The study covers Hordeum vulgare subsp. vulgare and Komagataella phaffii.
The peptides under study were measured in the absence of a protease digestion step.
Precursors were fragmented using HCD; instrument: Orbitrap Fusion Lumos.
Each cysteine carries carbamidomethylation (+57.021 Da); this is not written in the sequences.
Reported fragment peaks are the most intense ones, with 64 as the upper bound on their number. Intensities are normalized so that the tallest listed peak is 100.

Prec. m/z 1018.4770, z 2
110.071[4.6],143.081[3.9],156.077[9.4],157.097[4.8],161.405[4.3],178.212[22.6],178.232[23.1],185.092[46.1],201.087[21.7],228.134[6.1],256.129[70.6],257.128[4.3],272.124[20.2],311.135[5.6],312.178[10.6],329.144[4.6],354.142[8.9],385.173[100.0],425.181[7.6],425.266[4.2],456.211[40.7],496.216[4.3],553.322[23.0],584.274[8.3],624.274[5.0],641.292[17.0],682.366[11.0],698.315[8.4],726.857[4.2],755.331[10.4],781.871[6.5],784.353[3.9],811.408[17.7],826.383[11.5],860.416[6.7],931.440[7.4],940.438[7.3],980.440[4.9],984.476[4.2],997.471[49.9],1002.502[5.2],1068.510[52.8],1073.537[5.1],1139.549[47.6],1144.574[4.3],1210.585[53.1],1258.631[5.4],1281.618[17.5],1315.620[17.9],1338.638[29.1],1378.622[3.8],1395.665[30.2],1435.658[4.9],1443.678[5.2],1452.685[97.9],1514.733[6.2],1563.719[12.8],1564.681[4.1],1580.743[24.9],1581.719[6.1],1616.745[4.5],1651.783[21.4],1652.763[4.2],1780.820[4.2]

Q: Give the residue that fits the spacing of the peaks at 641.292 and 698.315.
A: The spacing comes out at 57.023. That corresponds to glycine (G), residue mass 57.021.

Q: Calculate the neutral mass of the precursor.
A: Take the m/z, subtract 1.00728, multiply what remains by 2, and you get 2034.939 Da.

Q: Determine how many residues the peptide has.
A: Residues: 22.

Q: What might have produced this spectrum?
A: [+42.0106]-AAAEAQGGGAAAAGEEEGAIRH (very strong)

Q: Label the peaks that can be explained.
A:
- 156.077: y1
- 312.178: y2
- 425.266: y3
- 553.322: y5
- 682.366: y6
- 811.408: y7
- 940.438: y8
- 997.471: y9
- 1068.510: y10
- 1139.549: y11
- 1210.585: y12
- 1281.618: y13
- 1338.638: y14
- 1395.665: y15
- 1452.685: y16
- 726.857: y16^2
- 1580.743: y17
- 1651.783: y18
- 1780.820: y19
- 185.092: b2
- 256.129: b3
- 385.173: b4
- 456.211: b5
- 584.274: b6
- 641.292: b7
- 698.315: b8
- 755.331: b9
- 826.383: b10
- 980.440: y9-NH3
- 1378.622: y15-NH3
- 1435.658: y16-NH3
- 1563.719: y17-NH3
- 781.871: y17-H2O^2
- 624.274: b7-NH3
- 157.097: a2
- 228.134: a3
- 143.081: internal-AA
- 201.087: internal-AE
- 272.124: internal-AAE
- 311.135: internal-EAQ-H2O
- 329.144: internal-EAQ
- 110.071: imm H

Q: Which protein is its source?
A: soluble epoxide hydrolase (A0A287SUL6, Hordeum vulgare), residues 2 to 23; number of other genes with the same peptide: 2.

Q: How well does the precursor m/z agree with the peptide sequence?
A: The computed m/z is 1018.4750; the error is therefore +1.9 ppm.

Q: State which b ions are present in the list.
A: b2, b3, b4, b5, b6, b7, b8, b9 and b10.